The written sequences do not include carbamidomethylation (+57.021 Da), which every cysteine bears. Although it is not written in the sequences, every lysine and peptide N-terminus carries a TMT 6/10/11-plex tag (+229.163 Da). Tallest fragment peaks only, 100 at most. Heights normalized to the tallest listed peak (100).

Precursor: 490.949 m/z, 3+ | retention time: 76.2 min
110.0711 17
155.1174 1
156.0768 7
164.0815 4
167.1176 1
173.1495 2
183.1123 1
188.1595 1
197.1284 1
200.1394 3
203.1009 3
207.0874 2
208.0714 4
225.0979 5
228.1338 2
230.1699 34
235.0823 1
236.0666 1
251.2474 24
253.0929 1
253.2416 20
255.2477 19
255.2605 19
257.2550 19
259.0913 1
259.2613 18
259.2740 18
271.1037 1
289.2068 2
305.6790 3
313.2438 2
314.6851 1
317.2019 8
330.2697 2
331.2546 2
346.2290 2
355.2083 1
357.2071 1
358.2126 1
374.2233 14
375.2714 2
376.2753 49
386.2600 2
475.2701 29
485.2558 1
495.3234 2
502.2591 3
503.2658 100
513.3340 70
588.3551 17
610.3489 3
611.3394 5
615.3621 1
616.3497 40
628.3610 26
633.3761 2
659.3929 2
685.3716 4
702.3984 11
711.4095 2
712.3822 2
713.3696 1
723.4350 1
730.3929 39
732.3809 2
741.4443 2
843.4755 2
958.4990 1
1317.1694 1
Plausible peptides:
* SGELNIN[Deamidated]HK: very strong, 99%
Calculated mass: 1469.8244 Da
Explained intensity: 71%
Precursor neutral mass: 1469.825 Da
Residues the ladder does not order: none
Peak assignments: 110.0711 (immonium H) | 200.1394 (internal LN-CO) | 225.0979 (internal N[Deamidated]H-CO) | 228.1338 (internal LN) | 230.1699 (tag ion) | 253.0929 (internal N[Deamidated]H) | 289.2068 (a1) | 314.6851 (y3^2+) | 317.2019 (b1) | 346.2290 (a2) | 374.2233 (b2) | 376.2753 (y1) | 475.2701 (a3) | 485.2558 (b3-H2O) | 495.3234 (y2-H2O) | 503.2658 (b3) | 513.3340 (y2) | 588.3551 (a4) | 610.3489 (y3-H2O) | 611.3394 (y3-NH3) | 616.3497 (b4) | 628.3610 (y3) | 702.3984 (a5) | 712.3822 (b5-H2O) | 713.3696 (b5-NH3) | 723.4350 (y4-H2O) | 730.3929 (b5) | 741.4443 (y4) | 843.4755 (b6) | 958.4990 (b7)

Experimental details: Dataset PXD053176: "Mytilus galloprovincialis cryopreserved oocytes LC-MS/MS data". Sampled organism(s): Mytilus galloprovincialis. Experimental condition: material: oocytes; multiplexed conditions: seawater control, DMSO 1.5 M, ethylene glycol 1.5 M, each cryoprotectant with flash freezing or monitored slow freezing; fraction: 3. Proteins were subjected to digestion with trypsin. Source instrument: LTQ Orbitrap Elite.